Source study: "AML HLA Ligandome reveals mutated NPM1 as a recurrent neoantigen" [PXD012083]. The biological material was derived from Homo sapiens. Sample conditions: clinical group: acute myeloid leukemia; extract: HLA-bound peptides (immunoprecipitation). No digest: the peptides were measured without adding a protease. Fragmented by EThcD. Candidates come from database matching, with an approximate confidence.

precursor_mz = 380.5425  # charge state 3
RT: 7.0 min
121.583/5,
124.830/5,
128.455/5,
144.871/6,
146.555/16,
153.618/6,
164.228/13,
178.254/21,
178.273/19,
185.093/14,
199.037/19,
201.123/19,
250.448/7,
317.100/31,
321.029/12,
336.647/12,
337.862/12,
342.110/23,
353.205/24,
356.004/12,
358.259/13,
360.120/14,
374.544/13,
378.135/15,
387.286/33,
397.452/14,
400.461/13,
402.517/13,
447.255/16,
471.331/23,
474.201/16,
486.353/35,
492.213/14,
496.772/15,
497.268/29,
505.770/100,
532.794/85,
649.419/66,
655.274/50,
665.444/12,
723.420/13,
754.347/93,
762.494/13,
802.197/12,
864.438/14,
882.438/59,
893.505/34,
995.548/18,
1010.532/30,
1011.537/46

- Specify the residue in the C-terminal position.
  K (lysine).

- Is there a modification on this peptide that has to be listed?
  Yes, it bears oxidation on M3.

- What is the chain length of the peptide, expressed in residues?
  A total of 9 residues.

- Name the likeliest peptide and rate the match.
  ETM[+15.9949]PYVKKK - almost certain, 99%

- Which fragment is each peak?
  360.120 is b3-H2O+, 374.544 is parent-H2O+++, 378.135 is b3+, 387.286 is z3+, 447.255 is z7++, 486.353 is z4+, 492.213 is c4+, 497.268 is y8-NH3++, 505.770 is c8++, 649.419 is z5+, 655.274 is c5+, 665.444 is y5+, 754.347 is c6+, 762.494 is y6+, 882.438 is c7+, 893.505 is z7+, 1010.532 is c8+

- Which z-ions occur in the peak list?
  z3, z4, z5 and z7.

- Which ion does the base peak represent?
  The identity of the m/z 505.770 peak is c8++: the first 8 residues (ETMPYVKK), charge 2+.

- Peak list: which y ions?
  y5 and y6.

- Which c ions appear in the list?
  c4, c5, c6, c7 and c8.